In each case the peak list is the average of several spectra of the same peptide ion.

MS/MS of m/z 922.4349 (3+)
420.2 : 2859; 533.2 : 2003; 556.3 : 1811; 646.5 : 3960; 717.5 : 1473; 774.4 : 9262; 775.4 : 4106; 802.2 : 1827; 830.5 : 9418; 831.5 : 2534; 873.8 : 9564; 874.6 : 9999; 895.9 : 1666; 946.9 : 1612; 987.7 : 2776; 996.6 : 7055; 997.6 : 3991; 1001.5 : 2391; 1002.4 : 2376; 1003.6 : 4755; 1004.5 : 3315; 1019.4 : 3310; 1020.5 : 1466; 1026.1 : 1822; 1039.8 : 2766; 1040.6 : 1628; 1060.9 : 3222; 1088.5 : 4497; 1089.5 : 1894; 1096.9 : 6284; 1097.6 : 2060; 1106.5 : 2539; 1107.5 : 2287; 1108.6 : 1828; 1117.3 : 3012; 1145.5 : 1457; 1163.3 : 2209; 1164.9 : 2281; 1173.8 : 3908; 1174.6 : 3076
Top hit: ATGMNVNAM[Oxidation]LSGPM[Oxidation]GGDQQVGALISEGK
Confidence in the match: tentative
Also possible: ATGM[Oxidation]NVNAMLSGPM[Oxidation]GGDQQVGALISEGK (tentative)
Localization is not certain.
Peak identities, taking the likeliest candidate:
420.2 y4
533.2 y5
556.3 b6-H2O
646.5 y6
717.5 y7
774.4 y8
775.4 y8 isotope
802.2 y16 2+
830.5 y17 2+
946.9 b19 2+
987.7 b20-H2O 2+
996.6 b20 2+
1001.5 y10
1019.4 b10
1020.5 b10 isotope
1039.8 y21 2+
1060.9 b22 2+
1088.5 b11-H2O
1096.9 y22 2+
1106.5 b11
1117.3 b23 2+
1145.5 b12-H2O
1173.8 b24 2+

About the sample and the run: Sample species: Escherichia coli. How were the ions fragmented? By CID. Fragment masses are of low resolution, good to about 0.5 m/z.